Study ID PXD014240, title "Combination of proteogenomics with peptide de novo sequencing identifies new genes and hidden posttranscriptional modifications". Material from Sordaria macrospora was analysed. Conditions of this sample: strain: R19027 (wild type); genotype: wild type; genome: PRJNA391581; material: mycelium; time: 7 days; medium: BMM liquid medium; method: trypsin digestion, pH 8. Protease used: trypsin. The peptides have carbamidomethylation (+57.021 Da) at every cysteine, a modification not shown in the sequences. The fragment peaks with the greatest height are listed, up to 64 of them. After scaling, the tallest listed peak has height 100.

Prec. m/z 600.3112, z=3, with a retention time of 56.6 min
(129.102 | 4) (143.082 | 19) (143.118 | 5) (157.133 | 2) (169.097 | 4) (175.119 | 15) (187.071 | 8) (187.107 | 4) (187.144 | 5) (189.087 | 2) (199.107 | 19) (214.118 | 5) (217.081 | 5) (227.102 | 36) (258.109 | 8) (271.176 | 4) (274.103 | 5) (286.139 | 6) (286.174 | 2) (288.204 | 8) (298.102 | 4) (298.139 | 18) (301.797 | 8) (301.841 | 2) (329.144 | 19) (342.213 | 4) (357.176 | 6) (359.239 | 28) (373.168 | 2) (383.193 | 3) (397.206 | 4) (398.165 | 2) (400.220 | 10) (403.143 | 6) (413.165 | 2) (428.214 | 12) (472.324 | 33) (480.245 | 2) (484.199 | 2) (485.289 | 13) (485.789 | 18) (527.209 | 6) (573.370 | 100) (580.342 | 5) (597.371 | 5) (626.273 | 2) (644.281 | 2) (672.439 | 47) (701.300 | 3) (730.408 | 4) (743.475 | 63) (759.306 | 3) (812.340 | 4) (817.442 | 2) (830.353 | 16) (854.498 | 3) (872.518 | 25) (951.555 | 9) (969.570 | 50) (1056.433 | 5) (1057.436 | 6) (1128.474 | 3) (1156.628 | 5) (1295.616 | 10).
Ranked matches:
  AAADVSEGEPEAVTLAIR, near certain, 99%
Modifications: none | Monoisotopic mass: 1797.9109 Da | Precursor error: +0.5 ppm | Bond coverage: 14 of 17 | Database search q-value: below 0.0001 | Organism: Sordaria macrospora | Neutral mass: 1797.912 Da | Cleavage: one end was not made by the enzyme | Order not shown by the fragments: S6-E7, G8-E9
Assignments:
- b2, 143.082
- internal VS-18, 169.097
- y1, 175.119
- internal AD, 187.071
- internal VS, 187.107
- internal SE-28, 189.087
- internal EP-28, 199.107
- b3, 214.118
- internal SE, 217.081
- internal EP, 227.102
- internal AAD, 258.109
- y2-17, 271.176
- internal SEG, 274.103
- internal ADV, 286.139
- internal TLA, 286.174
- y2, 288.204
- internal PEA, 298.139
- b4, 329.144
- y3-17, 342.213
- internal AADV, 357.176
- y3, 359.239
- internal ADVS, 373.168
- internal PEAV, 397.206
- a5, 400.220
- internal SEGE, 403.143
- internal EGEP, 413.165
- b5, 428.214
- y4, 472.324
- y9(2+), 485.289
- y5, 573.370
- b7-18, 626.273
- b7, 644.281
- y6, 672.439
- y7, 743.475
- b9-18, 812.340
- b9, 830.353
- y8, 872.518
- y9-18, 951.555
- y9, 969.570